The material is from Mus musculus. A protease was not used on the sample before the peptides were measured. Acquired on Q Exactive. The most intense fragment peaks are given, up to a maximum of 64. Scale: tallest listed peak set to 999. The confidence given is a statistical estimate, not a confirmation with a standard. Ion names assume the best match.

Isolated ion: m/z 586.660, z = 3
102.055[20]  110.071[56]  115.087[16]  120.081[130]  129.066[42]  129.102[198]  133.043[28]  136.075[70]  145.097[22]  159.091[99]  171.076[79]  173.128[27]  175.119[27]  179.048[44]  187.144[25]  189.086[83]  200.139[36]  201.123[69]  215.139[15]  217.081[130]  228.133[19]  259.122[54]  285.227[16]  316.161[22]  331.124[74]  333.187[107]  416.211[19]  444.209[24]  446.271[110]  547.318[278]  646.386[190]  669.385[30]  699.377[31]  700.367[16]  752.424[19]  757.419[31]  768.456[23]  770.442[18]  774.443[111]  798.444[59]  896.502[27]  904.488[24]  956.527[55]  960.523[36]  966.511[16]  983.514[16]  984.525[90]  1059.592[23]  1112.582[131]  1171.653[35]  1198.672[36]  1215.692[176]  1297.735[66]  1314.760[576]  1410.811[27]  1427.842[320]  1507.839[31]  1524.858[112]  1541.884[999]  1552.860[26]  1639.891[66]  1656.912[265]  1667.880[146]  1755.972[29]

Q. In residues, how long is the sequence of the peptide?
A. It contains 15 residues.

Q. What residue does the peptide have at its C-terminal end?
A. Arginine, symbol R.

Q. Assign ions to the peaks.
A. 175.119 is y1 +R | 333.187 is y3 +GT | 446.271 is y4 +I | 547.318 is y5 +T | 646.386 is y6 +V | 774.443 is y7 +Q | 960.523 is y8 +W | 1059.592 is y9 +V | 1215.692 is y10 +R | 1314.760 is y11 +V | 1427.842 is y12 +L | 1541.884 is y13 +N | 1656.912 is y14 +D | 217.081 is b2 +TD | 331.124 is b3 +N | 444.209 is b4 +L | 699.377 is b6 +VR | 798.444 is b7 +V | 984.525 is b8 +W | 1112.582 is b9 +Q | 316.161 is y3-NH3 | 757.419 is y7-NH3 | 1198.672 is y10-NH3 | 1297.735 is y11-NH3 | 1410.811 is y12-NH3 | 1524.858 is y13-NH3 | 1639.891 is y14-NH3 | 966.511 is b8-H2O | 189.086 is a2 | 416.211 is a4 | 956.527 is a8 | 173.128 is VT-CO internal | 187.144 is TI-CO internal | 200.139 is NL-CO internal | 201.123 is VT internal | 215.139 is TI internal | 228.133 is NL internal | 159.091 is immonium W

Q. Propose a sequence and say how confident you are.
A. TDNLVRVWQVTIGTR (prob. 0.99)

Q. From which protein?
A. Small ribosomal subunit protein RACK1 (Rack1, P68040), residues 303 to 317.

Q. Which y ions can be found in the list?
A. y1, y3, y4, y5, y6, y7, y8, y9, y10, y11, y12, y13 and y14.

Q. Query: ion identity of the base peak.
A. That's y13 at m/z 1541.884, in other words the last 13 residues (NLVRVWQVTIGTR), charge 1+.

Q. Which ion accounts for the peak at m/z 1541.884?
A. m/z 1541.884 represents y13, namely the last 13 residues (NLVRVWQVTIGTR), charge 1+.